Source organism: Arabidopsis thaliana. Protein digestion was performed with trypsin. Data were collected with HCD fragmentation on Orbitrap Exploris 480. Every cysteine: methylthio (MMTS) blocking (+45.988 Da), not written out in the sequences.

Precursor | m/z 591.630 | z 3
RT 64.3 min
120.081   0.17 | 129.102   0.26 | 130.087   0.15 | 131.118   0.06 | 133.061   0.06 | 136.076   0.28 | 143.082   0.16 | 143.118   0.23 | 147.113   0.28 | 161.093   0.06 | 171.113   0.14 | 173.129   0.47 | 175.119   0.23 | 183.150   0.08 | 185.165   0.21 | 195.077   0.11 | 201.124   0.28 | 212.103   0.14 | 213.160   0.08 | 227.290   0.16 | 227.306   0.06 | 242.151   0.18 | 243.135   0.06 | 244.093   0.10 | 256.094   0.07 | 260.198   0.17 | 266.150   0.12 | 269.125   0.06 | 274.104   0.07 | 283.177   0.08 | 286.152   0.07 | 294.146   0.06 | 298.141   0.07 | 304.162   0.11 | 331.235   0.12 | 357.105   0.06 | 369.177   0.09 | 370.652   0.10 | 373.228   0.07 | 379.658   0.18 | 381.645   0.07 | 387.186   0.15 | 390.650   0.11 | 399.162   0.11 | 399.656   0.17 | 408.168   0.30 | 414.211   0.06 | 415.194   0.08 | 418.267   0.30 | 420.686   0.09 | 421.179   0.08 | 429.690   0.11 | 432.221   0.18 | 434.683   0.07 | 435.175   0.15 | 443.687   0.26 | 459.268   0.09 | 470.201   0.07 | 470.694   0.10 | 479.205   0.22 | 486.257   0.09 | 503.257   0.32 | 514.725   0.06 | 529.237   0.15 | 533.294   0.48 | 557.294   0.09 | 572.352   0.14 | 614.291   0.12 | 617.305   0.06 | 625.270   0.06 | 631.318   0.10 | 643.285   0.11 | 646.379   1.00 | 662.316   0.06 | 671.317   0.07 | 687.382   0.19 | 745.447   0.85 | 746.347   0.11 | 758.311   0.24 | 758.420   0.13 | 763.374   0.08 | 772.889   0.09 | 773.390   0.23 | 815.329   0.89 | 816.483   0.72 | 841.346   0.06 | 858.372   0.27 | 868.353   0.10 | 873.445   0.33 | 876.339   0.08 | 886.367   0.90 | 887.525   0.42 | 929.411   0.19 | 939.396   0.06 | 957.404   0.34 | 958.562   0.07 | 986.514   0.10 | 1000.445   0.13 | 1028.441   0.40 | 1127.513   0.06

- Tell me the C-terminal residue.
  It is lysine (K).

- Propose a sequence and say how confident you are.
  ERAGDNDGAAAVLDSAIK
Chance of being right: 0.99

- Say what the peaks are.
  y1-H2O 129.102
y1-NH3 130.087
internal-AA 143.082
internal-AV-CO 143.118
y1 147.113
internal-AV 171.113
internal-VL-CO 185.165
y4-NH3 2+ 201.124
internal-VL 213.160
internal-AAV 242.151
internal-AGD 244.093
internal-DSA-H2O 256.094
y2 260.198
b2-NH3 269.125
internal-DSA 274.104
b2 286.152
y3 331.235
b7-H2O 2+ 370.652
y7 2+ 373.228
b7 2+ 379.658
internal-LDSA 387.186
b8-H2O 2+ 399.162
b8-NH3 2+ 399.656
b8 2+ 408.168
b4 414.211
y4 418.267
b9-H2O 2+ 434.683
b9-NH3 2+ 435.175
b9 2+ 443.687
b10-H2O 2+ 470.201
b10-NH3 2+ 470.694
b10 2+ 479.205
b11 2+ 514.725
b5 529.237
y5 533.294
y12-NH3 2+ 557.294
b6-H2O 625.270
b6 643.285
y6 646.379
y7 745.447
b7 758.311
b8 815.329
y8 816.483
a9 858.372
b9-H2O 868.353
b9 886.367
y9 887.525
a10 929.411
b10-H2O 939.396
b10 957.404
y10 958.562
a11 1000.445
b11 1028.441
b12 1127.513

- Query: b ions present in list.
  b2, b4, b5, b6, b7, b8, b9, b10, b11 and b12.

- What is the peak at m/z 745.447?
  Assignment for m/z 745.447: y7, i.e. the last 7 residues (VLDSAIK), charge 1+.

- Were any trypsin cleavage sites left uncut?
  1 (after R2).